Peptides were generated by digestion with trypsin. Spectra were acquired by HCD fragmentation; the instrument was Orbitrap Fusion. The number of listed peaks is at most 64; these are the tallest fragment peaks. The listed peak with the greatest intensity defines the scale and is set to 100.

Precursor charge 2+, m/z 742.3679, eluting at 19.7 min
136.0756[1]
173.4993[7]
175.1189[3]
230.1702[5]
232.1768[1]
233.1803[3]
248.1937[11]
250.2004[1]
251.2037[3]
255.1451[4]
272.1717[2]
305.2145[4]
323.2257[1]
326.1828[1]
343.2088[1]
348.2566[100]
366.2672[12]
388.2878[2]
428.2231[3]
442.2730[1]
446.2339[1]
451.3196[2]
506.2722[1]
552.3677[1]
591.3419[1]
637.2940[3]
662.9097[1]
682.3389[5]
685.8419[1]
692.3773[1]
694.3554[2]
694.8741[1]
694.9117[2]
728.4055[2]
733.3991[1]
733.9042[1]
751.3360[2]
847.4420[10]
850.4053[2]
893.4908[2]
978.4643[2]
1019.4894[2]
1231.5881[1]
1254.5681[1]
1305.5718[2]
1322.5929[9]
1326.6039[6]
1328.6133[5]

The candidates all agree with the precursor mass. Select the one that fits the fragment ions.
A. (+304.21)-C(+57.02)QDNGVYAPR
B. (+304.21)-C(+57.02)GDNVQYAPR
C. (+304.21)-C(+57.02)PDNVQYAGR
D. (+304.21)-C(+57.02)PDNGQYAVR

(+304.21)-C(+57.02)GDNVQYAPR, option B. A count of matched b and y ions gives 6 for A, 11 for B, 2 for C and 2 for D.

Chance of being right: 99%
Peak identities: 136.08 is imm Y | 175.12 is y1 | 255.15 is y2-NH3 | 272.17 is y2 | 305.21 is cleaved tag | 326.18 is y3-NH3 | 343.21 is y3 | 506.27 is y4 | 637.29 is b3 | 733.40 is y6 | 751.34 is b4 | 847.44 is y7 | 850.41 is b5 | 978.46 is b6 | 1019.49 is y9